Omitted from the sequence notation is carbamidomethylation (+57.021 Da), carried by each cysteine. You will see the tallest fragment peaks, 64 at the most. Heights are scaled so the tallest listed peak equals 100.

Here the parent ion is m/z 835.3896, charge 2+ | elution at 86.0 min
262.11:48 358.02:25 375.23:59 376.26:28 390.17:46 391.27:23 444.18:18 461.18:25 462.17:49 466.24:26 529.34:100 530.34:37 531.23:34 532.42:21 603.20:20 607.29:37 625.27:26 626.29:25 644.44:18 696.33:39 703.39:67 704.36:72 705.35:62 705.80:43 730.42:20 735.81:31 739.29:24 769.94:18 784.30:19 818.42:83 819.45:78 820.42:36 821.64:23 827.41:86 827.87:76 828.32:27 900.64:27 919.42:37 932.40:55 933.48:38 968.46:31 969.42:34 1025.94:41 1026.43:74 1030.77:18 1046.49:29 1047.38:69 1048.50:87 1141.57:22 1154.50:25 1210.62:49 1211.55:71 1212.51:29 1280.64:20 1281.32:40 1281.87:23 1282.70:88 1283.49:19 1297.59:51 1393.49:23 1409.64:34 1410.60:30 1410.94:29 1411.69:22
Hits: {"NFQAYDLDGDGVISR": "confident, 99%"}
PTMs: none | Chemical formula: C72H108N20O26 | Calculated monoisotopic mass: 1668.7744 Da | Precursor error: -5.8 ppm | Bond coverage: 7 of 14 | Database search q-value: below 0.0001 | Protein: EF-hand domain-containing protein (AB1Y20_002541, A0AB34JC44) | Protein positions: 32-46 | Organism: Prymnesium parvum | Order not fixed by the main ion series: N1-Q3, G9-V12, I13-R15
Ions assigned: y3 +ISR 375.23 | y7 703.39 | y8 +D 818.42 | y9++ +L 466.24 | y10 +D 1046.49 | y12 +AY 1280.64 | b3 +NFQ 390.17 | b4 +A 461.18 | b6 +YD 739.29 | b4-NH3 444.18 | b5-NH3 607.29 | y2 or b2 262.11

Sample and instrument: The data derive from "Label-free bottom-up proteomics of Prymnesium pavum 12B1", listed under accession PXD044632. Sample organism: Prymnesium parvum. Recorded for this sample: strain: 12B1; material: lyophilized cell pellet; extract: tryptic peptides (urea/SDS lysate). Proteins were cut into peptides with trypsin. Instrument: Orbitrap Fusion (fragmentation by CID). MS2 resolution: low (0.5 m/z tolerance).